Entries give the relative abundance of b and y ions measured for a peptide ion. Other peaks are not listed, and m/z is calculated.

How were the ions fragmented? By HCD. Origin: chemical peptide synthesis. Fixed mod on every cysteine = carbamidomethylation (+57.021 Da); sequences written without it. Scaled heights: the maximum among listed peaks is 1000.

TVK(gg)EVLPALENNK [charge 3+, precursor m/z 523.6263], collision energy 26
201.123 | 60 = b2+
309.166 | 10 = y5++
336.190 | 20 = b5++
375.199 | 40 = y3+
392.732 | 50 = b6++
393.211 | 1000 = y7++
441.258 | 20 = b7++
443.261 | 30 = b3+
449.753 | 40 = y8++
504.241 | 80 = y4+
572.304 | 40 = b4+
617.325 | 190 = y5+
671.372 | 230 = b5+
684.878 | 110 = y11++
688.362 | 150 = y6+
784.456 | 230 = b6+
785.415 | 710 = y7+
898.499 | 10 = y8+
952.546 | 20 = b8+

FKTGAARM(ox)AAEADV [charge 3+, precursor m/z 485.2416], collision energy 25
118.086 | 320 = y1+
233.113 | 230 = y2+
276.171 | 130 = b2+
304.150 | 20 = y3+
377.218 | 30 = b3+
440.229 | 10 = b8++
475.747 | 60 = b9++
511.266 | 160 = b10++
575.787 | 440 = b11++
611.306 | 390 = b12++
668.819 | 1000 = b13++

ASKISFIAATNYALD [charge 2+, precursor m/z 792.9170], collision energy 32
134.045 | 80 = y1+
159.076 | 40 = b2+
247.129 | 1000 = y2+
287.171 | 240 = b3+
318.166 | 60 = y3+
400.255 | 330 = b4+
409.742 | 70 = b8++
445.261 | 130 = b9++
481.229 | 70 = y4+
487.287 | 280 = b5+
495.785 | 60 = b10++
552.806 | 70 = b11++
634.356 | 600 = b6+
747.440 | 450 = b7+
818.477 | 340 = b8+
889.514 | 250 = b9+
990.562 | 130 = b10+
1104.605 | 400 = b11+
1267.668 | 110 = b12+
1338.705 | 150 = b13+

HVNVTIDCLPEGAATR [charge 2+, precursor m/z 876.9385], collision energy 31
175.119 | 97 = y1+
237.135 | 1000 = b2+
347.204 | 42 = y3+
351.178 | 194 = b3+
450.246 | 333 = b4+
475.262 | 153 = y5+
551.294 | 111 = b5+
604.305 | 14 = y6+
664.378 | 56 = b6+
701.358 | 375 = y7+
779.405 | 125 = b7+
814.442 | 111 = y8+
939.435 | 42 = b8+
974.472 | 417 = y9+
1052.519 | 83 = b9+
1089.499 | 431 = y10+
1202.583 | 264 = y11+
1303.631 | 542 = y12+
1402.699 | 167 = y13+
1516.742 | 722 = y14+
1615.811 | 69 = y15+

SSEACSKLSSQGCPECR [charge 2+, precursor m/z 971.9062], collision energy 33
175.071 | 50 = b2+
175.119 | 90 = y1+
304.114 | 140 = b3+
335.150 | 250 = y2+
375.151 | 250 = b4+
535.182 | 100 = b5+
561.245 | 520 = y4+
622.214 | 80 = b6+
661.303 | 90 = y11++
704.819 | 90 = y12++
721.276 | 110 = y5+
750.309 | 70 = b7+
778.297 | 360 = y6+
784.834 | 190 = y13++
820.353 | 210 = y14++
863.393 | 320 = b8+
884.874 | 80 = y15++
906.356 | 190 = y7+
928.390 | 50 = y16++
950.425 | 130 = b9+
993.388 | 400 = y8+
1037.457 | 20 = b10+
1080.420 | 1000 = y9+
1165.515 | 40 = b11+
1193.504 | 720 = y10+
1321.599 | 150 = y11+
1382.568 | 60 = b13+
1408.631 | 170 = y12+
1568.661 | 70 = y13+

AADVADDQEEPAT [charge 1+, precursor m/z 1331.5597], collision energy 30
143.081 | 90 = b2+
191.103 | 210 = y2+
258.108 | 1000 = b3+
288.155 | 740 = y3+
357.177 | 710 = b4+
417.198 | 150 = y4+
428.214 | 410 = b5+
543.241 | 380 = b6+
658.268 | 450 = b7+
786.326 | 360 = b8+
915.369 | 480 = b9+
1044.412 | 240 = b10+

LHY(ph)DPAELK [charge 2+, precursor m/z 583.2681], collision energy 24
147.113 | 140 = y1+
251.150 | 520 = b2+
260.197 | 320 = y2+
389.239 | 60 = y3+
453.673 | 30 = b7++
494.180 | 80 = b3+
510.215 | 10 = b8++
526.726 | 1000 = y8++
557.329 | 700 = y5+
609.207 | 600 = b4+
672.356 | 80 = y6+
777.297 | 80 = b6+
906.339 | 390 = b7+
915.386 | 710 = y7+
1019.423 | 180 = b8+
1052.445 | 20 = y8+

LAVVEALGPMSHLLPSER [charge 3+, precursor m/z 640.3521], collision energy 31
175.119 | 120 = y1+
185.128 | 690 = b2+
284.197 | 430 = b3+
383.265 | 50 = b4+
391.194 | 30 = y3+
426.240 | 70 = y7++
469.756 | 70 = y8++
488.246 | 700 = y4+
512.308 | 50 = b5+
535.277 | 20 = y9++
583.345 | 70 = b6+
583.803 | 350 = y10++
601.330 | 300 = y5+
612.314 | 1000 = y11++
659.863 | 20 = b13++
668.856 | 460 = y12++
696.429 | 20 = b7+
704.374 | 510 = y13++
714.414 | 240 = y6+
768.896 | 560 = y14++
818.430 | 460 = y15++
851.473 | 210 = y7+
867.964 | 120 = y16++
903.483 | 90 = y17++
938.505 | 160 = y8+
1166.599 | 200 = y10+
1223.620 | 250 = y11+
1336.704 | 60 = y12+
1407.741 | 20 = y13+

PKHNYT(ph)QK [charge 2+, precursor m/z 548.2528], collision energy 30
147.113 | 430 = y1+
226.155 | 1000 = b2+
275.171 | 120 = y2+
363.214 | 110 = b3+
435.679 | 160 = y6++
477.257 | 110 = b4+
619.249 | 60 = y4+
640.320 | 190 = b5+
733.292 | 130 = y5+
870.351 | 480 = y6+

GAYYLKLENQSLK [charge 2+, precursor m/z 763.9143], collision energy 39
129.066 | 50 = b2+
147.113 | 310 = y1+
260.197 | 150 = y2+
292.129 | 1000 = b3+
347.229 | 200 = y3+
455.193 | 150 = b4+
475.287 | 70 = y4+
480.280 | 60 = y8++
536.822 | 20 = y9++
568.277 | 60 = b5+
589.330 | 200 = y5+
618.353 | 10 = y10++
696.372 | 10 = b6+
718.373 | 190 = y6+
809.456 | 60 = b7+
831.457 | 310 = y7+
938.498 | 40 = b8+
959.552 | 250 = y8+
1052.541 | 20 = b9+
1072.636 | 120 = y9+
1235.699 | 40 = y10+

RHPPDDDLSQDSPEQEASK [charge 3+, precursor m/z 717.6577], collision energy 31
147.113 | 150 = y1+
234.145 | 170 = y2+
294.167 | 780 = b2+
302.154 | 130 = b5++
305.182 | 150 = y3+
359.667 | 80 = b6++
394.693 | 310 = y7++
417.180 | 1000 = b7++
434.225 | 90 = y4+
473.723 | 330 = b8++
517.239 | 130 = b9++
562.283 | 120 = y5+
581.268 | 100 = b10++
603.300 | 80 = b5+
638.781 | 330 = b11++
682.297 | 210 = b12++
691.326 | 140 = y6+
788.378 | 670 = y7+
795.345 | 70 = b14++
833.354 | 590 = b7+
875.411 | 390 = y8+
929.403 | 230 = y17++
946.438 | 350 = b8+
990.437 | 530 = y9+
1033.470 | 110 = b9+
1118.496 | 100 = y10+
1205.528 | 200 = y11+
1276.555 | 80 = b11+

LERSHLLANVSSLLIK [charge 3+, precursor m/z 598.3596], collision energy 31
147.113 | 170 = y1+
260.197 | 130 = y2+
312.167 | 840 = b5++
368.709 | 1000 = b6++
373.281 | 50 = y3+
399.235 | 40 = b3+
425.251 | 450 = b7++
460.769 | 340 = b8++
486.267 | 60 = b4+
486.365 | 20 = y4+
517.791 | 340 = b9++
567.325 | 200 = b10++
573.397 | 50 = y5+
585.876 | 10 = y11++
610.841 | 70 = b11++
623.326 | 660 = b5+
654.357 | 90 = b12++
660.429 | 250 = y6+
710.899 | 50 = b13++
736.410 | 150 = b6+
759.497 | 100 = y7+
767.441 | 50 = b14++
849.494 | 30 = b7+
873.540 | 200 = y8+
920.531 | 20 = b8+
944.578 | 310 = y9+
1034.574 | 10 = b9+
1057.662 | 170 = y10+
1170.746 | 20 = y11+

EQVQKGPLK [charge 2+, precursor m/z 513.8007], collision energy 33
147.113 | 1000 = y1+
258.108 | 580 = b2+
260.197 | 150 = y2+
357.177 | 80 = b3+
357.250 | 250 = y3+
385.250 | 130 = y7++
414.271 | 870 = y4+
449.279 | 130 = y8++
542.366 | 600 = y5+
670.425 | 470 = y6+
769.493 | 950 = y7+
880.489 | 140 = b8+